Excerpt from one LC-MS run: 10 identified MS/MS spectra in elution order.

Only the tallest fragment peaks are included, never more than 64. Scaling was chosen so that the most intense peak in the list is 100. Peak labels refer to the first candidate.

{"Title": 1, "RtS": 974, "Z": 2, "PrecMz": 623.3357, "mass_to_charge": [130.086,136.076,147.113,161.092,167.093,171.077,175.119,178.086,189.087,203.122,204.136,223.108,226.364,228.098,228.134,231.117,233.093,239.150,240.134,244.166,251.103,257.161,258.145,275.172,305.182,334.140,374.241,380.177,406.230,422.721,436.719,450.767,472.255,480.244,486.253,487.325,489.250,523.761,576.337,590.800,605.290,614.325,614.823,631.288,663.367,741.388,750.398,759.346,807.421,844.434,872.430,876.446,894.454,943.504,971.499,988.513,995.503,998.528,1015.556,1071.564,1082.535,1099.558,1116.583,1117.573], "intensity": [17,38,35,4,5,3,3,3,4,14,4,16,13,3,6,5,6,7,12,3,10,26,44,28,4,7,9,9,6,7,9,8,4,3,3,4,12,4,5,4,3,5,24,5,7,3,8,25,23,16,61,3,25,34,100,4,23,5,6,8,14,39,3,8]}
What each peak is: 147.113 [y1 +K] | 275.172 [y2 +Q] | 374.241 [y3 +V] | 487.325 [y4 +L] | 450.767 [y7(2+) +REQ] | 1015.556 [y8 +D] | 231.117 [b2 +MV] | 631.288 [b5 +DRE] | 759.346 [b6 +Q] | 380.177 [b6(2+)] | 872.430 [b7 +L] | 436.719 [b7(2+)] | 971.499 [b8 +V] | 486.253 [b8(2+)] | 1099.558 [b9 +Q] | 130.086 [y1-NH3] | 257.161 [y2-H2O] | 258.145 [y2-NH3] | 998.528 [y8-NH3] | 1082.535 [b9-NH3] | 203.122 [a2] | 844.434 [a7] | 943.504 [a8] | 1071.564 [a9] | 614.325 [precursor-H2O(2+)] | 614.823 [precursor-NH3(2+)] | 228.134 [internal VQ]
Candidate: MVDREQLVQK 0.99
Precursor mass error: +1.7 ppm; Share of listed intensity explained: 65%; Protein match: 14-3-3 protein gamma (YWHAG, P61981)

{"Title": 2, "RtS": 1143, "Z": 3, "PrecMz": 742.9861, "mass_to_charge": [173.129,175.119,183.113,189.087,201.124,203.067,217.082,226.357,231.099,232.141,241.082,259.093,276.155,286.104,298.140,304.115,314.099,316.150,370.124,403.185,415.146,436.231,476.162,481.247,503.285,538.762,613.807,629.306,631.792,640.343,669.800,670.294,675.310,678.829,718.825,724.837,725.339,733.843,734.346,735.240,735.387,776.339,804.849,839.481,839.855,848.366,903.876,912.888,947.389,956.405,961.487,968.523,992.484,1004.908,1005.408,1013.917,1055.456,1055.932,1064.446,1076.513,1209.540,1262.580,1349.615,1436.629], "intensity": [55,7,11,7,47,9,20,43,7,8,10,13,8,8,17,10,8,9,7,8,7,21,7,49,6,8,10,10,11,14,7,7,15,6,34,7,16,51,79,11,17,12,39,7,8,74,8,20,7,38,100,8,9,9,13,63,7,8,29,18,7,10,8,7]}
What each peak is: 175.119 [y1 +R] | 232.141 [y2 +G] | 436.231 [y4 +GF] | 735.387 [y7 +GNK] | 961.487 [y9 +PE] | 481.247 [y9(2+)] | 1076.513 [y10 +D] | 538.762 [y10(2+)] | 1262.580 [y12 +GE] | 631.792 [y12(2+)] | 1349.615 [y13 +S] | 675.310 [y13(2+)] | 718.825 [y14(2+) +S] | 776.339 [y15(2+) +D] | 804.849 [y16(2+) +G] | 848.366 [y17(2+) +S] | 912.888 [y18(2+) +E] | 956.405 [y19(2+) +S] | 1013.917 [y20(2+) +D] | 1064.446 [y21(2+) +T] | 201.124 [b2 +VT] | 316.150 [b3 +D] | 403.185 [b4 +S] | 839.855 [y17-NH3(2+)] | 903.876 [y18-H2O(2+)] | 947.389 [y19-H2O(2+)] | 1004.908 [y20-H2O(2+)] | 1005.408 [y20-NH3(2+)] | 1055.932 [y21-NH3(2+)] | 183.113 [b2-H2O] | 298.140 [b3-H2O] | 173.129 [a2] | 189.087 [internal TD-CO] | 203.067 [internal DS] | 217.082 [internal TD] | 286.104 [internal TDS-H2O] | 304.115 [internal TDS]
Candidate: VTDSESGDSSGEDPEGNKGFGR 0.99
Precursor mass error: +2.5 ppm; Share of listed intensity explained: 69%; Protein match: Protein capicua homolog (CIC, Q96RK0)

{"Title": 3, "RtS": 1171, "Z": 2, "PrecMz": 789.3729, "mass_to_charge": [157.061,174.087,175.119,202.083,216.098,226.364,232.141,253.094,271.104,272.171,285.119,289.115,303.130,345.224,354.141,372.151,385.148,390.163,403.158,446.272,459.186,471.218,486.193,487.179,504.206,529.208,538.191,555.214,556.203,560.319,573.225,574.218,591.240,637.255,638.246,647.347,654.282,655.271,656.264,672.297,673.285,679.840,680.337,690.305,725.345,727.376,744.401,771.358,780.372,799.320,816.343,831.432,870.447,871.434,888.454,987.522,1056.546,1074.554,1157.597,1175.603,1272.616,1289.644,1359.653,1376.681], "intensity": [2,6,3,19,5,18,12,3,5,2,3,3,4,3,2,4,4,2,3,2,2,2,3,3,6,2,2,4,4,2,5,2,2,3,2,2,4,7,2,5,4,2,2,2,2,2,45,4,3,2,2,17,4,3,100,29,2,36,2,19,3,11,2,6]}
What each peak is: 175.119 [y1 +R] | 232.141 [y2 +G] | 345.224 [y3 +I] | 446.272 [y4 +T] | 560.319 [y5 +N] | 647.347 [y6 +S] | 744.401 [y7 +P] | 831.432 [y8 +S] | 888.454 [y9 +G] | 987.522 [y10 +V] | 1074.554 [y11 +S] | 1175.603 [y12 +T] | 1289.644 [y13 +N] | 1376.681 [y14 +S] | 202.083 [b2 +NS] | 289.115 [b3 +S] | 403.158 [b4 +N] | 504.206 [b5 +T] | 591.240 [b6 +S] | 690.305 [b7 +V] | 727.376 [y7-NH3] | 870.447 [y9-H2O] | 871.434 [y9-NH3] | 1056.546 [y11-H2O] | 1157.597 [y12-H2O] | 1272.616 [y13-NH3] | 1359.653 [y14-NH3] | 679.840 [y14-H2O(2+)] | 271.104 [b3-H2O] | 385.148 [b4-H2O] | 486.193 [b5-H2O] | 487.179 [b5-NH3] | 573.225 [b6-H2O] | 672.297 [b7-H2O] | 673.285 [b7-NH3] | 816.343 [b9-H2O] | 174.087 [a2] | 780.372 [precursor-H2O(2+)] | 216.098 [internal NT] | 285.119 [internal SNT-H2O] | 303.130 [internal SNT] | 390.163 [internal SSNT] | 680.337 [y14-H2O(2+) M+1]
Candidate: NSSNTSVGSPSNTIGR 0.90
Precursor mass error: -8.2 ppm; Share of listed intensity explained: 85%; Protein match: CLIP-associating protein 1 (CLASP1, Q7Z460)

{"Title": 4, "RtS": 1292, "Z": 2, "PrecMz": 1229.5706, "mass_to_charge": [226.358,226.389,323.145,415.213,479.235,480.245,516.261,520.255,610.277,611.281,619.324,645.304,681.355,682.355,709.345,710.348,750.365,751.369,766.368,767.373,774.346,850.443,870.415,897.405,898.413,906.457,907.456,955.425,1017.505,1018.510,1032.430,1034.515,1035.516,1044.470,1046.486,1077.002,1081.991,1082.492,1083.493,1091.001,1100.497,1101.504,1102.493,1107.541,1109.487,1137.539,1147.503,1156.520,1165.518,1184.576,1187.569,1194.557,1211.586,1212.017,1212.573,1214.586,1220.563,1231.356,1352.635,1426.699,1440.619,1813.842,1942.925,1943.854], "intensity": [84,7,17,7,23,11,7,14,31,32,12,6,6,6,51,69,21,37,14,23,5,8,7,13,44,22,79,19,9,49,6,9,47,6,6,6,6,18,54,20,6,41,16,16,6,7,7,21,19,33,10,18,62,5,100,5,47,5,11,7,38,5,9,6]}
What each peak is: 415.213 [y3 +HMK] | 516.261 [y4 +T] | 645.304 [y5 +E] | 774.346 [y6 +E] | 1032.430 [y8 +EE] | 1440.619 [y11 +HRD] | 1044.470 [y17(2+)] | 1426.699 [b12] | 1813.842 [b15 +EEE] | 1091.001 [b18(2+) +ETH] | 1156.520 [b19(2+) +M] | 898.413 [b15-H2O(2+)] | 1081.991 [b18-H2O(2+)] | 1082.492 [b18-NH3(2+)] | 1147.503 [b19-H2O(2+)] | 1220.563 [precursor-H2O(2+)]
Candidate: LKEQSIFGDHRDEEEETHMK 0.90
Precursor mass error: +1.5 ppm; Share of listed intensity explained: 18%; Protein match: Drebrin (DBN1, Q16643)

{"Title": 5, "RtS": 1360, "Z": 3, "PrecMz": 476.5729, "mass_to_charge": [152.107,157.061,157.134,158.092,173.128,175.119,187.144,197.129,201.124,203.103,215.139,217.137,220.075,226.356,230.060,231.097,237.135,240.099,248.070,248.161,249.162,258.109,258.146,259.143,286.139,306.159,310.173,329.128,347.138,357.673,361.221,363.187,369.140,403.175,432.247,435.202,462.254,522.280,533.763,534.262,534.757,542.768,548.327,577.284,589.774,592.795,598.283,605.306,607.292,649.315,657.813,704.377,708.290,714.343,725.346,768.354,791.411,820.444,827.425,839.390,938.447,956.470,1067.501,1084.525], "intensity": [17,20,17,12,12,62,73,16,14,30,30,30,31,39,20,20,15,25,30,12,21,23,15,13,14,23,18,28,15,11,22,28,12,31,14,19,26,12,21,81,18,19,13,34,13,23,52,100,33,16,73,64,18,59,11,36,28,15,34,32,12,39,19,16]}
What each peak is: 363.187 [y3 +SEK] | 462.254 [y4 +V] | 577.284 [y5 +D] | 714.343 [y6 +H] | 357.673 [y6(2+)] | 827.425 [y7 +L] | 956.470 [y8 +E] | 1084.525 [y9 +Q] | 542.768 [y9(2+)] | 607.292 [y10(2+) +E] | 657.813 [y11(2+) +T] | 215.139 [b2 +LT] | 258.146 [y2-H2O] | 1067.501 [y9-NH3] | 533.763 [y9-H2O(2+)] | 598.283 [y10-H2O(2+)] | 197.129 [b2-H2O] | 187.144 [a2]
Candidate: LTEQELHDVSEK 0.99
Precursor mass error: +2.0 ppm; Share of listed intensity explained: 34%; Protein match: Centrosomal protein of 95 kDa (CEP95, Q96GE4)
Likely also present: C[+57.0215]SVAVEMR/2 at m/z 476.22, with 175.119 [y1] | 248.070 [b2] | 306.159 [y2] | 347.138 [b3] | 435.202 [y3] | 605.306 [y5] | 704.377 [y6] | 791.411 [y7]

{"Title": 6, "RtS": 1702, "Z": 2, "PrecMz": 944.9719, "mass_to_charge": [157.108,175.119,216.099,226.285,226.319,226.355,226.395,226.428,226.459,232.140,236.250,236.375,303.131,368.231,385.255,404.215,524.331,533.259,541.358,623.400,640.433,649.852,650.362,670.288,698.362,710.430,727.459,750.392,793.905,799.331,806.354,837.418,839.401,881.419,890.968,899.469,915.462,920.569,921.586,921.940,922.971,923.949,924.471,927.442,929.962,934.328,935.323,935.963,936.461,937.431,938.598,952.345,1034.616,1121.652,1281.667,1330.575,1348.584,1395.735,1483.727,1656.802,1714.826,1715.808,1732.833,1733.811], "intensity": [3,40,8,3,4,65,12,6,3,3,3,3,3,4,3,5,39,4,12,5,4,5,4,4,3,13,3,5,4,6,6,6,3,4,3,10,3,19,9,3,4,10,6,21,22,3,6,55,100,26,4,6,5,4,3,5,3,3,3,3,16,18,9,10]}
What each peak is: 175.119 [y1 +R] | 541.358 [y4 +PLR] | 640.433 [y5 +V] | 727.459 [y6 +S] | 649.852 [y11(2+)] | 750.392 [y13(2+) +SN] | 793.905 [y14(2+) +S] | 837.418 [y15(2+) +S] | 216.099 [b2 +SQ] | 303.131 [b3 +S] | 952.345 [b9] | 1348.584 [b13] | 1714.826 [b16 +PLR] | 157.108 [y1-H2O] | 524.331 [y4-NH3] | 623.400 [y5-NH3] | 710.430 [y6-NH3] | 920.569 [y8-NH3] | 1034.616 [y9-NH3] | 1121.652 [y10-NH3] | 1281.667 [y11-NH3] | 1395.735 [y12-NH3] | 698.362 [y12-NH3(2+)] | 1656.802 [y15-NH3] | 934.328 [b9-H2O] | 935.323 [b9-NH3] | 1330.575 [b13-H2O] | 935.963 [precursor-H2O(2+)] | 936.461 [precursor-NH3(2+)]
Candidate: SQSSSNC[+57.0215]SNPISVPLRR 0.99
Precursor mass error: +3.8 ppm; Share of listed intensity explained: 56%; Protein match: Insulin receptor substrate 1 (IRS1, P35568)

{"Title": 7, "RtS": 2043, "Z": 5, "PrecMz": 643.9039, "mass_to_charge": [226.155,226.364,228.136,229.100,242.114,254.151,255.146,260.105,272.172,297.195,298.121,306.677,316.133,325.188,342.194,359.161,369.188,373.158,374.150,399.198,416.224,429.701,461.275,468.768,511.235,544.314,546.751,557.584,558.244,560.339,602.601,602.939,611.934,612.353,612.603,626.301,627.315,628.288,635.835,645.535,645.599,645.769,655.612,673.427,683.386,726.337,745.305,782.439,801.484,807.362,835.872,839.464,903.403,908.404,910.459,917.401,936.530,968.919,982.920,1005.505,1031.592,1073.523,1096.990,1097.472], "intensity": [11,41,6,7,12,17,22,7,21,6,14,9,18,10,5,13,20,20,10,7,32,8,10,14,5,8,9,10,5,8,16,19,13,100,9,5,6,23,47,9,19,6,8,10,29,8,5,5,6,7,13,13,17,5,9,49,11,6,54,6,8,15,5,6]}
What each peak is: 416.224 [y4] | 612.353 [y6 +PV] | 306.677 [y6(2+)] | 683.386 [y7 +A] | 342.194 [y7(2+)] | 782.439 [y8 +V] | 839.464 [y9 +G] | 936.530 [y10 +P] | 468.768 [y10(2+)] | 807.362 [b15(2+)] | 835.872 [b16(2+) +G] | 557.584 [b16(3+)] | 917.401 [b17(2+) +Y] | 611.934 [b17(3+)] | 982.920 [b18(2+) +M] | 655.612 [b18(3+)] | 399.198 [y4-NH3] | 908.404 [b17-H2O(2+)] | 228.136 [internal GVA] | 229.100 [internal MP] | 242.114 [internal SPG] | 254.151 [internal PGV] | 298.121 [internal PMS-H2O] | 316.133 [internal PMS] | 325.188 [internal PGVA] | 369.188 [internal RPD]
Candidate: GGHHRPDSSTLHTDDGYMPMSPGVAPVPSGR 0.90
Precursor mass error: +4.9 ppm; Share of listed intensity explained: 51%; Protein match: Insulin receptor substrate 1 (IRS1, P35568)

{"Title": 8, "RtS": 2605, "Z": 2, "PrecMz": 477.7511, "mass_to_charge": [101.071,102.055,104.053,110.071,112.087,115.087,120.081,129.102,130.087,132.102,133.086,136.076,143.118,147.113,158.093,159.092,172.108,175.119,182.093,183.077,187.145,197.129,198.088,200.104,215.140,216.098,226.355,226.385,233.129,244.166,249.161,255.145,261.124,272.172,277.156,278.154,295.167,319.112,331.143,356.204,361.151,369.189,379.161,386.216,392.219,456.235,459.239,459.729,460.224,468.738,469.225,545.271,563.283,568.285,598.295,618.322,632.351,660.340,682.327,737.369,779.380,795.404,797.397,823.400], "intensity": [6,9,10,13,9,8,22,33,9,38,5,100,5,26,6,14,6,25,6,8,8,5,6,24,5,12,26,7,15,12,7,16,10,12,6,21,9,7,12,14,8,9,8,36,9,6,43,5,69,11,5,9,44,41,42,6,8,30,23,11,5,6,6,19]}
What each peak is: 132.102 [y1 +L] | 295.167 [y2 +Y] | 392.219 [y3 +P] | 563.283 [b5] | 660.340 [b6 +P] | 823.400 [b7 +Y] | 277.156 [y2-H2O] | 545.271 [b5-H2O] | 795.404 [a7] | 102.055 [E immonium] | 120.081 [F immonium] | 136.076 [Y immonium]
Candidate: KTFGEPYL 0.90
Precursor mass error: +1.9 ppm; Share of listed intensity explained: 29%; Protein match: C-myc promoter-binding protein (DENND4A, Q7Z401)

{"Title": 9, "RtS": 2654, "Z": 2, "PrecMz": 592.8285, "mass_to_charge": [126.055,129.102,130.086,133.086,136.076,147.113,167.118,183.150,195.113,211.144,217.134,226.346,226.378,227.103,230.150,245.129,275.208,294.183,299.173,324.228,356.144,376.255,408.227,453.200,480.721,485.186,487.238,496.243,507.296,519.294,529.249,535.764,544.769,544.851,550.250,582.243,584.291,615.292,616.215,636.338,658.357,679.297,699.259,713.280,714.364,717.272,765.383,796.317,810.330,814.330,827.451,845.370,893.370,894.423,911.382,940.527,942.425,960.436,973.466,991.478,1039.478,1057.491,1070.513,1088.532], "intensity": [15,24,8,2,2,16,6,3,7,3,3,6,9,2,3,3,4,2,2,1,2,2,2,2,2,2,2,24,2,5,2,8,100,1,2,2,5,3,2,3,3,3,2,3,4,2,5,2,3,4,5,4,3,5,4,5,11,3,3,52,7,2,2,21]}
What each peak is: 147.113 [y1 +K] | 615.292 [y5] | 714.364 [y6 +V] | 827.451 [y7 +L] | 940.527 [y8 +L] | 519.294 [y9(2+) +P] | 245.129 [b2 +FP] | 129.102 [y1-H2O] | 130.086 [y1-NH3] | 217.134 [a2]
Candidate: FPLLVAHMEK 0.90
Precursor mass error: +0.1 ppm; Share of listed intensity explained: 17%; Protein match: E3 ubiquitin-protein ligase MYCBP2 (MYCBP2, O75592)

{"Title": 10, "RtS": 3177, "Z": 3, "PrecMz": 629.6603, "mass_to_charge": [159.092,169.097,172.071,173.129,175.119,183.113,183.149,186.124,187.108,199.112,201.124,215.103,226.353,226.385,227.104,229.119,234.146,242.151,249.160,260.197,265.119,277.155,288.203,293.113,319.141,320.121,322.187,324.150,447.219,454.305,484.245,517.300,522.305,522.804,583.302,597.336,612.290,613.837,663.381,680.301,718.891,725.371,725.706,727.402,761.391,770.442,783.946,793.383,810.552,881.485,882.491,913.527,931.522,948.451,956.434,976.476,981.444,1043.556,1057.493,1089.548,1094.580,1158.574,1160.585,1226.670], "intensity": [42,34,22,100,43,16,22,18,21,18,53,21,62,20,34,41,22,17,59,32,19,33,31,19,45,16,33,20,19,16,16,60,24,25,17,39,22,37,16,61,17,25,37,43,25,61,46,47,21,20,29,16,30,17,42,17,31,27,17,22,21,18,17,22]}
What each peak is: 175.119 [y1 +R] | 322.187 [y2 +F] | 680.301 [y5 +NED] | 793.383 [y6 +I] | 956.434 [y7 +Y] | 1057.493 [y8 +T] | 931.522 [b9] | 1094.580 [b10 +Y] | 183.113 [b2-NH3]
Candidate: KAVPVTSFTYINEDFR 0.90
Precursor mass error: +0.9 ppm; Share of listed intensity explained: 16%; Protein match: Leucine zipper putative tumor suppressor 2 (LZTS2, Q9BRK4)

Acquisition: The sample derives from Homo sapiens. Pan-14-3-3 antibody immunoprecipitation from 1 mg lysate on protein A/G magnetic beads, on-bead trypsin digestion, C18 desalting; nanoLC C18 50 cm, 68 min gradient, Orbitrap Exploris 480, DDA HCD positive mode. Experimental condition: strain: MCF7; material: cells; extract: pan-14-3-3 immunoprecipitation. The protease used was trypsin. Data were collected with HCD fragmentation on Orbitrap Exploris 480.